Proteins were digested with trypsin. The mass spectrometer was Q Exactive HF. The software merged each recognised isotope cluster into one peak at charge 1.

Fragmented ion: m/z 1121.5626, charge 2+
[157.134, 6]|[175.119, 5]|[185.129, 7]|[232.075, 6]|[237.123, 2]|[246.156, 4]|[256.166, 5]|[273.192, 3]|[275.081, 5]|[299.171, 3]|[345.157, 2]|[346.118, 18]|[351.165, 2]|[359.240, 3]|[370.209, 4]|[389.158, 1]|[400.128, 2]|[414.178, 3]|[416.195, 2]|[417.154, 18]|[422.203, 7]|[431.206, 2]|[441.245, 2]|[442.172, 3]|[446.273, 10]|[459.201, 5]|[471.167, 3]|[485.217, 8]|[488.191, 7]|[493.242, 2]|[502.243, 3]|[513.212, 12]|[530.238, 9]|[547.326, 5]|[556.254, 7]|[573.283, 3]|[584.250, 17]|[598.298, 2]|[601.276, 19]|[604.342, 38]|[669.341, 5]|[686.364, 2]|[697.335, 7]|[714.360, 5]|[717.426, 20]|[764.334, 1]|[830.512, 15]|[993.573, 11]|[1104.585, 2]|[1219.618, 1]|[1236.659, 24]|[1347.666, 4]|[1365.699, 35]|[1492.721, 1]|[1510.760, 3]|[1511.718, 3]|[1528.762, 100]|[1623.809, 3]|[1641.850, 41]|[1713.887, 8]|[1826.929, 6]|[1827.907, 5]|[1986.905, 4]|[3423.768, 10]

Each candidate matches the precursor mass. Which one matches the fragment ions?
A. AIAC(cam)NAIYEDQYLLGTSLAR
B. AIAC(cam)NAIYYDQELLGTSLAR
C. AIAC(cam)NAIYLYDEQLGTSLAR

AIAC(cam)NAIYEDQYLLGTSLAR, choice A. The counts of b and y ions that match are 20 for A, 18 for B and 17 for C.

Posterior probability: 99%
Annotated peaks: y1 = 175.12 | y2 = 246.16 | y3 = 359.24 | y4 = 446.27 | y5 = 547.33 | y6 = 604.34 | y7 = 717.43 | y8 = 830.51 | y9 = 993.57 | y11 = 1236.66 | y12 = 1365.70 | y13 = 1528.76 | y14 = 1641.85 | y16 = 1826.93 | b2 = 185.13 | b3 = 256.17 | b4 = 416.20 | b5 = 530.24 | b6 = 601.28 | b7 = 714.36 | y13-H2O = 1510.76 | b5-NH3 = 513.21 | b6-NH3 = 584.25 | b7-NH3 = 697.34 | a2 = 157.13 | a5 = 502.24 | a6 = 573.28 | a7 = 686.36 | internal-AC(cam) = 232.08 | internal-C(cam)N = 275.08 | internal-NAI = 299.17 | internal-IAC(cam) = 345.16 | internal-AC(cam)N = 346.12 | internal-AC(cam)NA = 417.15 | internal-IAC(cam)N = 459.20